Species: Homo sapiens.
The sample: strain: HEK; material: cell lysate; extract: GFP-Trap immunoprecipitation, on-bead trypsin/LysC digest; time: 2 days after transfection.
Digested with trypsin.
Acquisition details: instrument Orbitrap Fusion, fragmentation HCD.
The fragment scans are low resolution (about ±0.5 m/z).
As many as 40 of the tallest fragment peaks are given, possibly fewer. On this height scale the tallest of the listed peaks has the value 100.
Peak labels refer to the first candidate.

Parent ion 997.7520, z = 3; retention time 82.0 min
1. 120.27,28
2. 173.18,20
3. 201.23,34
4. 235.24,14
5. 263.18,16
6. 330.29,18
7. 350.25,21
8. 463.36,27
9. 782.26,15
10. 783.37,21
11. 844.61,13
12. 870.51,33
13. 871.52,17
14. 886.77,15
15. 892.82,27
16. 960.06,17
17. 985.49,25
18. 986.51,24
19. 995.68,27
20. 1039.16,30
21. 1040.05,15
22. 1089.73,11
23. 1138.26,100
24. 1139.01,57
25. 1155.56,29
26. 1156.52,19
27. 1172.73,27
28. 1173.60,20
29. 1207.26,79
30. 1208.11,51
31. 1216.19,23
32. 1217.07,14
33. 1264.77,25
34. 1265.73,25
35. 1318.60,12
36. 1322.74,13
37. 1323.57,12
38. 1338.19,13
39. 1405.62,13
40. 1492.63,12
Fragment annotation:
y7 783.37
y8 870.51
y9 985.49
y11 1155.56
y12 1318.60
y13 1405.62
y14 1492.63
y19^2 995.68
y20^2 1039.16
y21^2 1089.73
y22^2 1138.26
y25^2 1322.74
b2 201.23
b4 463.36
b23^2 1207.26
y23-H3PO4^2 1172.73
y24-H3PO4^2 1216.19
b3-H2O 330.29
a2 173.18
b13-H3PO4 or y24^2 1264.77
Imm-F 120.27
y8+i 871.52
y11+i 1156.52
Putative peptide: LSFDSS[+79.9663]PTSSTDGHSSYGLDSGFCTISR
Chance of being right: 0.70
Not ruled out: LSFDS[+79.9663]SPTSSTDGHSSYGLDSGFCTISR (confidence 0.05); none of these (confidence 0.25)
Neutral mass: 2990.234 Da